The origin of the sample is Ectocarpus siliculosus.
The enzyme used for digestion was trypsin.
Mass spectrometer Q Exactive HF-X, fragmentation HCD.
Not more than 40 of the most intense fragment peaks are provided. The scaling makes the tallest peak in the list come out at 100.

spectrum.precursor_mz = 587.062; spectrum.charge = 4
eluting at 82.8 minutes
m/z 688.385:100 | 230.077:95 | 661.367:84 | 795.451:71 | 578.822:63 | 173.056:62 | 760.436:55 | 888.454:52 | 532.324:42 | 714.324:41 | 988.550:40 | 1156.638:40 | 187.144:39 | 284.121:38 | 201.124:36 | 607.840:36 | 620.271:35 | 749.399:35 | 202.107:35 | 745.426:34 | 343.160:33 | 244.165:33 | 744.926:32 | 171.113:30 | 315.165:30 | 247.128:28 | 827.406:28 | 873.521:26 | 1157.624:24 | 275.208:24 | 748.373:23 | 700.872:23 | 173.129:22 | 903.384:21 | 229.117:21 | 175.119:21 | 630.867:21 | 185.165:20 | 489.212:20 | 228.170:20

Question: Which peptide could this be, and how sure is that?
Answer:
1. DGGLVKPLFM[Oxidation]DPADLVEAWKK (confident, 99%)

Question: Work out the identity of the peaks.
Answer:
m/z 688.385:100 [unassigned] | 230.077:95 [b3] | 661.367:84 [y5] | 795.451:71 [unassigned] | 578.822:63 [y10++] | 173.056:62 [b2] | 760.436:55 [y6] | 888.454:52 [y15++] | 532.324:42 [y4] | 714.324:41 [unassigned] | 988.550:40 [y8] | 1156.638:40 [y10] | 187.144:39 [unassigned] | 284.121:38 [unassigned] | 201.124:36 [int. DL-CO] | 607.840:36 [unassigned] | 620.271:35 [int. PLFM[Oxidation]D] | 749.399:35 [unassigned] | 202.107:35 [unassigned] | 745.426:34 [unassigned] | 343.160:33 [b4] | 244.165:33 [unassigned] | 744.926:32 [unassigned] | 171.113:30 [int. GL] | 315.165:30 [a4] | 247.128:28 [unassigned] | 827.406:28 [unassigned] | 873.521:26 [y7] | 1157.624:24 [unassigned] | 275.208:24 [y2] | 748.373:23 [unassigned] | 700.872:23 [unassigned] | 173.129:22 [unassigned] | 903.384:21 [unassigned] | 229.117:21 [int. DL] | 175.119:21 [unassigned] | 630.867:21 [unassigned] | 185.165:20 [unassigned] | 489.212:20 [unassigned] | 228.170:20 [int. VK]

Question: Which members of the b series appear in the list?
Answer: b2, b3 and b4.

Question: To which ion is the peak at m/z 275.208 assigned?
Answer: m/z 275.208 is y2: the last 2 residues (KK), charge 1+.

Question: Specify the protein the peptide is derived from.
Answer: Tic22-like (Esi_0371_0006, D7FZH1), residues 301 to 321.